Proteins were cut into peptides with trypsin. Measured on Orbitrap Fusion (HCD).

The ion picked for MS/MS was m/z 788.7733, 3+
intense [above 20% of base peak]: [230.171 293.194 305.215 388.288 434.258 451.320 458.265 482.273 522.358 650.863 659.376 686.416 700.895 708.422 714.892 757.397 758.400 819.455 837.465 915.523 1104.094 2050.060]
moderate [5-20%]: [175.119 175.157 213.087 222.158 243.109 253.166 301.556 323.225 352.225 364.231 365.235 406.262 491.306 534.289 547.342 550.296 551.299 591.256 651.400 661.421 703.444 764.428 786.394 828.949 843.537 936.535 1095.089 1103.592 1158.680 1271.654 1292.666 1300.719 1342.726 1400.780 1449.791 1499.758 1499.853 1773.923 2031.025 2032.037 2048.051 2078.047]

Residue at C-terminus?
Residue: lysine (K).

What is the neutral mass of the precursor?
Neutral mass: 2363.298 Da; formula: (m/z − 1.00728) × 3.

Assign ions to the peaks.
y1+ = 451.320, y2+ = 522.358, y3+ = 651.400, y4+ = 708.422, y5+ = 837.465, y6+ = 936.535, y11+ = 1449.791, b1+ = 434.258, b2+ = 547.342, b3+ = 703.444, b3++ = 352.225, b5+ = 915.523, b5++ = 458.265, b9+ = 1300.719, b9++ = 650.863, b10++ = 714.892, b11++ = 764.428, b12++ = 828.949, y2-NH3++ = 253.166, y5-H2O+ = 819.455, b3-NH3+ = 686.416, a1+ = 406.262, int PD = 213.087, int NQ = 243.109, int LRPD = 482.273, intact tag = 305.215

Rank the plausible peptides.
(+304.21)-ELRPDGTLNQVEGEAK(+304.21), confident, 99%

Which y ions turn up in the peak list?
y1, y2, y3, y4, y5, y6 and y11.

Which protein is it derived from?
Apolipoprotein D (Apod, P23593), residues 80 to 95.